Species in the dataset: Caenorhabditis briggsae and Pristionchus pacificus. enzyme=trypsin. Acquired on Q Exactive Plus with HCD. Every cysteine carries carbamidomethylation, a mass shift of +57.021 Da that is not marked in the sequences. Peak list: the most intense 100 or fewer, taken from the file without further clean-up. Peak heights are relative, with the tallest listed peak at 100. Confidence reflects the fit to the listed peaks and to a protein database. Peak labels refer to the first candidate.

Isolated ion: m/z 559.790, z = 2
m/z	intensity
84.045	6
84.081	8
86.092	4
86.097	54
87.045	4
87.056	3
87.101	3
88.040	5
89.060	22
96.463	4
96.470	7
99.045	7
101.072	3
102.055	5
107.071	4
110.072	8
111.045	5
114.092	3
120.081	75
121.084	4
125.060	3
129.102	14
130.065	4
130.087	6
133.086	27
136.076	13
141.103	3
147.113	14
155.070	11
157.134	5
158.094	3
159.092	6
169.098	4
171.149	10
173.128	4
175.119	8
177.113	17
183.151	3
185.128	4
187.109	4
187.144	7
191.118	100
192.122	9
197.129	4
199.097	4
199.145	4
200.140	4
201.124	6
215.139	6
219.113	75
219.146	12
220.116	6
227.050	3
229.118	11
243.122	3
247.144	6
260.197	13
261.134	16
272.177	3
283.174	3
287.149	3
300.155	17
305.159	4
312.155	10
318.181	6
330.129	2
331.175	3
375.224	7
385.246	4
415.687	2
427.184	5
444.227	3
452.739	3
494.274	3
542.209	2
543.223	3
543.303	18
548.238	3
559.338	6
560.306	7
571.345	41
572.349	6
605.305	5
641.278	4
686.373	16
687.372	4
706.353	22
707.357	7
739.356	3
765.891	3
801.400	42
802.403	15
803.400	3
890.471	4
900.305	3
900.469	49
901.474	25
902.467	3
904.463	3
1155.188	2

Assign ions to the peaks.
a2 (191.12), immonium F (120.08), b2 (219.11), immonium L/I (86.10), y8 (900.47), y7 (801.40), y5 (571.35), y8 isotope (901.47), y6 (686.37), y7 isotope (802.40), y1 (147.11), y1-H2O (129.10), y2 (260.20), int. DI (229.12), int. DPV (312.16), a2 isotope (192.12), immonium K-NH3 (84.08), y3 (375.22), int. FV (247.14), int. DI-CO (201.12), y1-NH3 (130.09), y5 isotope (572.35), b3 (318.18), b2 isotope (220.12), immonium D (88.04), int. VDDP (427.18), immonium F isotope (121.08), y6 isotope (687.37), int. PV (197.13), b5 (548.24), y7 2nd isotope (803.40), immonium L/I isotope (87.10), int. VDD (330.13)

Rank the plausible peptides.
  AFVDDPVDIK - near certain, 99%

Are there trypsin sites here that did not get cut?
No missed sites.